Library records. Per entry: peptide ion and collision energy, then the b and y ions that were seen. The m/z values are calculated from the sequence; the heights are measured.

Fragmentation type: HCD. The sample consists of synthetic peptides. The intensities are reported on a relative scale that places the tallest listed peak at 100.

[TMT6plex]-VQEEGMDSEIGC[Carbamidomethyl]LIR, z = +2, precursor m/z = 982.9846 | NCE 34
m=1636.731 h=8 "y(14)"
m=1508.672 h=6 "y(13)"
m=1404.651 h=3 "b(11)"
m=1379.629 h=8 "y(12)"
m=1347.630 h=8 "b(10)"
m=1250.587 h=23 "y(11)"
m=1234.546 h=23 "b(9)"
m=1193.565 h=5 "y(10)"
m=1105.503 h=6 "b(8)"
m=1062.525 h=11 "y(9)"
m=1018.471 h=54 "b(7)"
m=947.498 h=100 "y(8)"
m=903.444 h=16 "b(6)"
m=860.466 h=6 "y(7)"
m=772.404 h=17 "b(5)"
m=731.423 h=41 "y(6)"
m=715.382 h=40 "b(4)"
m=618.339 h=20 "y(5)"
m=586.340 h=40 "b(3)"
m=561.318 h=6 "y(4)"
m=457.297 h=47 "b(2)"
m=401.287 h=9 "y(3)"
m=329.239 h=93 "b(1)"
m=288.203 h=8 "y(2)"
m=175.119 h=58 "y(1)"

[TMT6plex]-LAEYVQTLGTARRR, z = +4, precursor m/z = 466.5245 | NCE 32
m=805.466 h=12 "b(5)"
m=706.397 h=69 "b(4)"
m=660.878 h=2 "y(11)²⁺"
m=579.347 h=22 "y(10)²⁺"
m=543.334 h=71 "b(3)"
m=529.812 h=100 "y(9)²⁺"
m=465.783 h=56 "y(8)²⁺"
m=415.259 h=15 "y(7)²⁺"
m=414.291 h=13 "b(2)"
m=358.717 h=13 "y(6)²⁺"
m=343.254 h=6 "b(1)"
m=330.207 h=1 "y(5)²⁺"
m=310.858 h=1 "y(8)³⁺"
m=279.683 h=1 "y(4)²⁺"
m=175.119 h=15 "y(1)"

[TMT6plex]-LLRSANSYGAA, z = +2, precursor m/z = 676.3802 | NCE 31
m=1191.668 h=6 "b(9)"
m=1134.647 h=5 "b(8)"
m=1009.506 h=7 "y(10)"
m=971.584 h=3 "b(7)"
m=896.422 h=2 "y(9)"
m=884.552 h=3 "b(6)"
m=770.509 h=2 "b(5)"
m=631.856 h=100 "b(10)²⁺"
m=612.439 h=3 "b(3)"
m=596.338 h=74 "b(9)²⁺"
m=567.827 h=35 "b(8)²⁺"
m=486.295 h=18 "b(7)²⁺"
m=456.338 h=4 "b(2)"
m=442.779 h=8 "b(6)²⁺"
m=385.758 h=2 "b(5)²⁺"
m=381.177 h=5 "y(4)"
m=343.254 h=10 "b(1)"
m=218.114 h=7 "y(3)"
m=161.092 h=10 "y(2)"

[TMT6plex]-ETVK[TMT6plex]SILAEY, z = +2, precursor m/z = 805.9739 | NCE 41
m=1300.824 h=1 "b(8)"
m=1252.735 h=3 "y(9)"
m=1229.787 h=2 "b(7)"
m=1151.687 h=2 "y(8)"
m=1116.703 h=5 "b(6)"
m=1052.619 h=6 "y(7)"
m=1003.619 h=11 "b(5)"
m=916.587 h=10 "b(4)"
m=715.437 h=17 "b(9)²⁺"
m=650.916 h=29 "b(8)²⁺"
m=615.397 h=74 "b(7)²⁺"
m=576.347 h=12 "y(8)²⁺"
m=558.855 h=84 "b(6)²⁺"
m=502.313 h=100 "b(5)²⁺"
m=460.260 h=31 "b(2)"
m=359.213 h=29 "b(1)"
m=182.081 h=6 "y(1)"

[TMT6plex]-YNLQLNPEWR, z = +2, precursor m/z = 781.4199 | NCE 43
m=1201.641 h=1 "b(8)"
m=1169.606 h=5 "y(9)"
m=1055.563 h=4 "y(8)"
m=975.546 h=15 "b(6)"
m=942.479 h=5 "y(7)"
m=861.503 h=14 "b(5)"
m=814.421 h=6 "y(6)"
m=748.419 h=60 "b(4)"
m=701.337 h=7 "y(5)"
m=620.361 h=39 "b(3)"
m=587.294 h=24 "y(4)"
m=507.276 h=81 "b(2)"
m=490.241 h=2 "y(3)"
m=393.234 h=43 "b(1)"
m=361.198 h=100 "y(2)"
m=175.119 h=63 "y(1)"

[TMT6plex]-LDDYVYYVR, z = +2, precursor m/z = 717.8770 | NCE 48
m=998.503 h=2 "b(6)"
m=977.473 h=6 "y(7)"
m=862.446 h=13 "y(6)"
m=835.440 h=18 "b(5)"
m=736.371 h=44 "b(4)"
m=699.382 h=2 "y(5)"
m=600.314 h=5 "y(4)"
m=573.308 h=100 "b(3)"
m=458.281 h=19 "b(2)"
m=437.251 h=5 "y(3)"
m=343.254 h=10 "b(1)"
m=274.187 h=7 "y(2)"
m=175.119 h=50 "y(1)"

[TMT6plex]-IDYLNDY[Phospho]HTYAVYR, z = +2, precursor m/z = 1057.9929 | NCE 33
m=1777.804 h=2 "b(12)"
m=1772.732 h=9 "y(13)"
m=1678.735 h=2 "b(11)"
m=1657.705 h=19 "y(12)"
m=1494.641 h=7 "y(11)"
m=1381.557 h=14 "y(10)"
m=1343.587 h=3 "b(8)"
m=1267.514 h=7 "y(9)"
m=1206.528 h=5 "b(7)"
m=1152.487 h=31 "y(8)"
m=970.937 h=4 "b(13)²⁺"
m=963.498 h=37 "b(6)"
m=909.458 h=8 "y(7)"
m=889.405 h=11 "b(12)²⁺"
m=886.869 h=2 "y(13)²⁺"
m=848.472 h=10 "b(5)"
m=839.871 h=16 "b(11)²⁺"
m=804.353 h=7 "b(10)²⁺"
m=772.399 h=10 "y(6)"
m=734.429 h=20 "b(4)"
m=722.821 h=12 "b(9)²⁺"
m=671.351 h=10 "y(5)"
m=621.345 h=30 "b(3)"
m=508.288 h=18 "y(4)"
m=458.281 h=100 "b(2)"
m=437.251 h=13 "y(3)"
m=343.254 h=35 "b(1)"
m=338.182 h=18 "y(2)"
m=175.119 h=31 "y(1)"

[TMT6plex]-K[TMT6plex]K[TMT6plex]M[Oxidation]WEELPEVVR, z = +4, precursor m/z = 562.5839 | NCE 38
m=1156.600 h=2 "y(9)"
m=970.520 h=4 "y(8)"
m=938.036 h=6 "b(9)²⁺"
m=841.478 h=10 "y(7)"
m=824.989 h=5 "b(7)²⁺"
m=768.447 h=10 "b(6)²⁺"
m=712.435 h=15 "y(6)"
m=625.693 h=7 "b(9)³⁺"
m=599.351 h=100 "y(5)"
m=587.428 h=2 "b(1)"
m=582.679 h=2 "b(8)³⁺"
m=550.328 h=20 "b(7)³⁺"
m=512.633 h=27 "b(6)³⁺"
m=502.298 h=20 "y(4)"
m=472.847 h=4 "b(2)²⁺"
m=469.619 h=12 "b(5)³⁺"
m=426.605 h=2 "b(4)³⁺"
m=373.256 h=30 "y(3)"
m=364.579 h=3 "b(3)³⁺"
m=315.567 h=6 "b(2)³⁺"
m=300.179 h=37 "y(5)²⁺"
m=294.218 h=6 "b(1)²⁺"
m=274.187 h=5 "y(2)"
m=175.119 h=69 "y(1)"